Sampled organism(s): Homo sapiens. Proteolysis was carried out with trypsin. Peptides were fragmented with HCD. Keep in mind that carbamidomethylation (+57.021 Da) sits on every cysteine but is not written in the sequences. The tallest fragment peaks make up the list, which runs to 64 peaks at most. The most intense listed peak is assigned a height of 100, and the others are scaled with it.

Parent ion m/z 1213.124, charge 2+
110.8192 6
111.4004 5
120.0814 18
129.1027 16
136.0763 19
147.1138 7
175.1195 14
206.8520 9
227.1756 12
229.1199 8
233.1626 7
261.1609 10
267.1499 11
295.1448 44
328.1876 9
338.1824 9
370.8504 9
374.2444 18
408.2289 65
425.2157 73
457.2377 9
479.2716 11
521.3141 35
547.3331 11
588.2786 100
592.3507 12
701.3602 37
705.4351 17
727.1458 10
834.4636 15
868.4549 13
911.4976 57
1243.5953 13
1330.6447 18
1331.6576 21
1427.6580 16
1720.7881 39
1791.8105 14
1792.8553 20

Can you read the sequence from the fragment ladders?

The precursor has m/z 1213.124 and charge 2+, which gives a neutral mass of 2424.233 Da.

y series, C-terminal end first, starting from the mass of water plus a proton (19.018):
y1 175.1195: +156.1017 = R
y2 338.1824: +163.0629 = Y
y3 425.2157: +87.0333 = S
y4 588.2786: +163.0629 = Y
y5 701.3602: +113.0816 = L/I
y7 911.4976: +210.1374 = a mass that would fit L/I + P
y? 1243.5953: +332.0977 = an open gap
y? 1330.6447: +87.0494 = S
y? 1720.7881: +390.1434 = an open gap
y? 1791.8105: +71.0224 = A
Spacing between the final y ion and MH+: 633.43 = an open gap

Reading the b ions from the N-terminus, with a proton (1.007) as the start:
b2 295.1448: +294.1375 = possibly F + F
b3 408.2289: +113.0841 = L/I
b4 521.3141: +113.0852 = L/I
b6 705.4351: +184.1210 = a mass that would fit A + L/I
b7 834.4636: +129.0285 = E

Joining the ladders at b 521.3141 and y 1791.8105: 113.12 = L/I
Joining the ladders at b 834.4636 and y 1330.6447: 261.14 = an open gap

What the steps support is <gap 294.1375>LLLAE<gap 261.14>S<gap 332.0977><gap 210.1374>LYSYR; they leave the rest open. Leu and Ile weigh the same, so both are written L.

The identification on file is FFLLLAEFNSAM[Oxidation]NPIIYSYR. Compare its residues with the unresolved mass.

294.1375 = FF (calculated 294.137)
261.14 = FN (calculated 261.111)
332.0977 = AM[Oxidation]N (calculated 332.115)
210.1374 = PI (calculated 210.137)
The whole peptide comes to 2424.219 Da, against 2424.233 measured.

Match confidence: confident
Annotation: 588.2786 (y(4)) | 425.2157 (y(3)) | 408.2289 (b(3)) | 911.4976 (y(7)) | 295.1448 (b(2)) | 1720.7881 (y(14)) | 701.3602 (y(5)) | 521.3141 (b(4)) | 1331.6576 (y(11) iso1) | 136.0763 (immonium Y) | 120.0814 (immonium F) | 1330.6447 (y(11)) | 374.2444 (internal FLL) | 705.4351 (b(6)) | 1427.6580 (y(12)-NH3) | 834.4636 (b(7)) | 175.1195 (y(1)) | 1791.8105 (y(15)) | 1243.5953 (y(10)) | 227.1756 (internal LL) | 267.1499 (a(2)) | 261.1609 (internal FL) | 338.1824 (y(2)) | 233.1626 (internal FL-CO)